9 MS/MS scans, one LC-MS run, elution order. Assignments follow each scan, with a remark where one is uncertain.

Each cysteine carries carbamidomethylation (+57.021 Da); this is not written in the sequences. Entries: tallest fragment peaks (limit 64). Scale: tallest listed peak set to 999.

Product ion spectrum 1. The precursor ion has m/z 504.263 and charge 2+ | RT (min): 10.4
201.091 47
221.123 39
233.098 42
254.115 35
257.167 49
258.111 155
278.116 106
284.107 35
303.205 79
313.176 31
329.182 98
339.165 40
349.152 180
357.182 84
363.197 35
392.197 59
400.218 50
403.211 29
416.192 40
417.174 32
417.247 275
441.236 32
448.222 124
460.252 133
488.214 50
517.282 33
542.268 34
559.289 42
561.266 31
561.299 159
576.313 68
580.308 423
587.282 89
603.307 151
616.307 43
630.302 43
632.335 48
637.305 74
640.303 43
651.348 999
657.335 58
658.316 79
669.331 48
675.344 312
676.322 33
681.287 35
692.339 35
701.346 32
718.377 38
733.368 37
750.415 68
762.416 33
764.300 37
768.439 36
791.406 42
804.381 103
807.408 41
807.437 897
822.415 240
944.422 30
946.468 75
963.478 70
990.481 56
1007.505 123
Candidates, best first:
* AEGVAYNVGK, 0.99
Ions assigned:
258.111 b3
278.116 int(YN)
303.205 y3
329.182 a4
339.165 b4-H2O
349.152 int(AYN)
357.182 b4
400.218 y4-NH3
417.247 y4
448.222 int(VAYN)
580.308 y5
651.348 y6
750.415 y7
804.381 b8
807.437 y8

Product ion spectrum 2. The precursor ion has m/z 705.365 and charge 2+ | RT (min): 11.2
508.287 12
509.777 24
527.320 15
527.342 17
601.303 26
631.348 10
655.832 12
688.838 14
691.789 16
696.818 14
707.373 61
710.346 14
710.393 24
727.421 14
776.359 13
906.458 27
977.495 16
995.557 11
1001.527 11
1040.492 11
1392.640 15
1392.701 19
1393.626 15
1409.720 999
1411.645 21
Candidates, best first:
* VYEQYAEPVRR, 0.90
Ions assigned:
509.777 y8++
527.342 y4
655.832 y10++
710.393 y6-NH3
727.421 y6
1001.527 y8-NH3
1409.720 p

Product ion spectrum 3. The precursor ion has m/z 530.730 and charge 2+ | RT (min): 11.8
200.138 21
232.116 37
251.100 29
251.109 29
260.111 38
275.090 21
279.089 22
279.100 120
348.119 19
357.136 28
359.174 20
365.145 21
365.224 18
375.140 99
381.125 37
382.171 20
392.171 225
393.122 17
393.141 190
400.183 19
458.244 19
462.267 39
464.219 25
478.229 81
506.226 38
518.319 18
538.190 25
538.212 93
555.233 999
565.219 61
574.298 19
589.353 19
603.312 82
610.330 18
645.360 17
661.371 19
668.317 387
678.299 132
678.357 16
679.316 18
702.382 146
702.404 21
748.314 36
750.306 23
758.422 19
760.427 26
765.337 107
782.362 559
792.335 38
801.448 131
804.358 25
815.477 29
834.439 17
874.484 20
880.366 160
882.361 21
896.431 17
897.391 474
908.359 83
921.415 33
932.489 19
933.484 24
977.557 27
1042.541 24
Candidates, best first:
* YDNIYGCR, 0.99
Ions assigned:
251.100 a2
279.100 b2
365.145 a3
381.125 int(YGC)
392.171 y3
393.141 b3
478.229 a4
506.226 b4
538.212 y4-NH3
555.233 y4
668.317 y5
765.337 y6-NH3
782.362 y6
880.366 y7-NH3
897.391 y7
Likely co-fragmented peptide: CVVVGDGAVGK (2+, m/z 530.78): b3 359.174, b4 458.244, y7 603.312, y8 702.382, y9 801.448

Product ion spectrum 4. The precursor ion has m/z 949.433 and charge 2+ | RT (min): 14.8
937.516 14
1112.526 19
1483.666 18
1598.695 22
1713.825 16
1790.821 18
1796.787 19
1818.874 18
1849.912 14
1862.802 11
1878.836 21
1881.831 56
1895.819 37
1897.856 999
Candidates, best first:
* WLDENQDTEAEEYKK, 0.60
Ions assigned:
1112.526 y9
1483.666 y12
1598.695 y13
1897.856 p

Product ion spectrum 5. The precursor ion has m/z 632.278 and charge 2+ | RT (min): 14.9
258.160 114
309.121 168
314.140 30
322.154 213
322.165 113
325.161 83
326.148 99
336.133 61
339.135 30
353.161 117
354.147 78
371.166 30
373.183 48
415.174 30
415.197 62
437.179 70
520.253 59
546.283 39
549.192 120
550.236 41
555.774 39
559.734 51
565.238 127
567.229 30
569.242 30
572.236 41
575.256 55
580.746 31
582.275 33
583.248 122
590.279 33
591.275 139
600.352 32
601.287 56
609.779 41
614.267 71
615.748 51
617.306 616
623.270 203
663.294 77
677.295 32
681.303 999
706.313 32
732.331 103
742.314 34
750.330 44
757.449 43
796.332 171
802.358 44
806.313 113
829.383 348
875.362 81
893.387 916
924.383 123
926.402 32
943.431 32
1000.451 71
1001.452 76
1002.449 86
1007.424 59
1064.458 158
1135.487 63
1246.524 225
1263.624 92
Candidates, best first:
* QAGNPDPFDM(ox)R, 0.99
Ions assigned:
322.154 y2
353.161 b4-H2O
354.147 b4-NH3
371.166 b4
373.183 y3-CH4SO
437.179 y3
520.253 y4-CH4SO
559.734 y10-NH3++
565.238 b6-H2O
567.229 y4-NH3
572.236 int(PDPFD)
583.248 b6
617.306 y5-CH4SO
623.270 p-H2O++
663.294 y5-H2O
681.303 y5
732.331 y6-CH4SO
796.332 y6
829.383 y7-CH4SO
875.362 y7-H2O
893.387 y7
924.383 b9-H2O
943.431 y8-CH4SO
1000.451 y9-CH4SO
1001.452 y9-CH4SO isotope
1002.449 y9-CH4SO 2nd isotope
1007.424 y8
1064.458 y9
1135.487 y10

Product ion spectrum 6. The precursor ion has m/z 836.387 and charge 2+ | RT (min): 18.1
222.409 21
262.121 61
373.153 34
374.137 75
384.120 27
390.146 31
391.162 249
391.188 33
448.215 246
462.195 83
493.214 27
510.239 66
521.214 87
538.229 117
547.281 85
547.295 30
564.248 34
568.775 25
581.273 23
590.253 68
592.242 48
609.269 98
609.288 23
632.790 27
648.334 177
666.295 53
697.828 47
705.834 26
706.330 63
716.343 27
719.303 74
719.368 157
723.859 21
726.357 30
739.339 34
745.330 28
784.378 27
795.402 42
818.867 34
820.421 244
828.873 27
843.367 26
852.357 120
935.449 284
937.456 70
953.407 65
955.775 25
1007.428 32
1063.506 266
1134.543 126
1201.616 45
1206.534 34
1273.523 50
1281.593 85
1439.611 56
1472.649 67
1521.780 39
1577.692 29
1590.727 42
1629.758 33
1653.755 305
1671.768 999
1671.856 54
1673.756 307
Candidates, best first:
* FNEFAQDTATVGSER, 0.99
Ions assigned:
262.121 b2
373.153 b3-H2O
374.137 b3-NH3
391.162 b3
391.188 y3
448.215 y4
510.239 a4
538.229 b4
547.281 y5
581.273 a5
592.242 b5-NH3
609.269 b5
632.790 y12-NH3++
648.334 y6
705.834 y13++
719.303 b6-H2O
719.368 y7
820.421 y8
852.357 b7
935.449 y9
953.407 b8
1007.428 b9-NH3
1063.506 y10
1134.543 y11
1206.534 b11-H2O
1281.593 b12
1671.768 p

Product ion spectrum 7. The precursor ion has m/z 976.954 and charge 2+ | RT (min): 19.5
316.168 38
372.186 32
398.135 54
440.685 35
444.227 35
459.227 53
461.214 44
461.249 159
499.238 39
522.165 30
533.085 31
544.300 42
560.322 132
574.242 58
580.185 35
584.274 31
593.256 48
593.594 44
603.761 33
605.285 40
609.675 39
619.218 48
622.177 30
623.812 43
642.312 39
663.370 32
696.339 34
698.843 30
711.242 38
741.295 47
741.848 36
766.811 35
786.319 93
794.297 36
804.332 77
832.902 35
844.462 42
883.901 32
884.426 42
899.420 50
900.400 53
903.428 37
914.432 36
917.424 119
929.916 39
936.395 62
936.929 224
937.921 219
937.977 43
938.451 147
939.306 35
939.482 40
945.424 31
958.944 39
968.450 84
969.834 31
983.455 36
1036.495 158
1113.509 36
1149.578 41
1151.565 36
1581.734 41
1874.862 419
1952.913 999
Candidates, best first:
* NASVSDTEIGM(ox)GNTVQWK, 0.90
Ions assigned:
316.168 y2-NH3
372.186 b4
444.227 y3-NH3
459.227 b5
461.249 y3
560.322 y4
574.242 b6
786.319 b8-H2O
804.332 b8
884.426 y16++
899.420 b9-H2O
900.400 b9-NH3
917.424 b9
968.450 p-NH3++
1036.495 y9
1149.578 y10
1581.734 y14
1952.913 p

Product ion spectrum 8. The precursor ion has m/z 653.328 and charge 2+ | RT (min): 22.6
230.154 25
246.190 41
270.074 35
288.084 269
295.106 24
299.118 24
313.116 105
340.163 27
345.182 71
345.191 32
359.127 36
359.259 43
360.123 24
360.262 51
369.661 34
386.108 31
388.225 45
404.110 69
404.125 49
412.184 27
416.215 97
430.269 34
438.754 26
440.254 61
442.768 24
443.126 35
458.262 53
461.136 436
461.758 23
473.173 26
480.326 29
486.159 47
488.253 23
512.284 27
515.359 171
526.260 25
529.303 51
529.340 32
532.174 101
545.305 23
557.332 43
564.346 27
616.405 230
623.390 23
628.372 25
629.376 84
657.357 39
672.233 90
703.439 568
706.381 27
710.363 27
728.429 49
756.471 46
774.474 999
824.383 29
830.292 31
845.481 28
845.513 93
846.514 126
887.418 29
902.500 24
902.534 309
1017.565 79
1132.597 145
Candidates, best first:
* (ac)-MDDGAASTGVIVK, 0.99
Ions assigned:
288.084 int(DDG)
386.108 b3-H2O
404.110 b3
442.768 y10-H2O++
443.126 b4-H2O
461.136 b4
515.359 y5
532.174 b5
616.405 y6
672.233 b7-H2O
703.439 y7
756.471 y8-H2O
774.474 y8
845.513 y9
902.534 y10
1017.565 y11
1132.597 y12

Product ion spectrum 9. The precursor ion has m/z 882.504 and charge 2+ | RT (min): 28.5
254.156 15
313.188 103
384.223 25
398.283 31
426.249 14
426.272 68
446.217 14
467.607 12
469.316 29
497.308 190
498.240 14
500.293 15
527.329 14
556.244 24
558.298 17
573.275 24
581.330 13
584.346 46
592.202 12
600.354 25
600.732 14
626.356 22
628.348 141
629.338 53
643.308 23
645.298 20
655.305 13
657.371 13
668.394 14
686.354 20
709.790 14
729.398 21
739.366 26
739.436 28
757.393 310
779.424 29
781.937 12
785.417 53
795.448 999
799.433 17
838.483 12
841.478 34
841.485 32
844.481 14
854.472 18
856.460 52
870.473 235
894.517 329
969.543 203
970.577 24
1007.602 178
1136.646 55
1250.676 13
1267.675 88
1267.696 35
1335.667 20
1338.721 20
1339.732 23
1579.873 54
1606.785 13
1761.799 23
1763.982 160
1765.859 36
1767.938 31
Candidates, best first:
* ALQLAMEIVPNGPVGVR, 0.99
Ions assigned:
313.188 b3
426.272 b4
469.316 a5
497.308 b5
527.329 y5
584.346 y6
600.354 a6
628.348 b6
729.398 a7
757.393 b7
795.448 y8
870.473 b8
894.517 y9
969.543 b9
1007.602 y10
1136.646 y11
1267.675 y12
1338.721 y13
1339.732 y13 isotope
1579.873 y15
1763.982 p

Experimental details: The protease used was trypsin. Run on timsTOF Pro.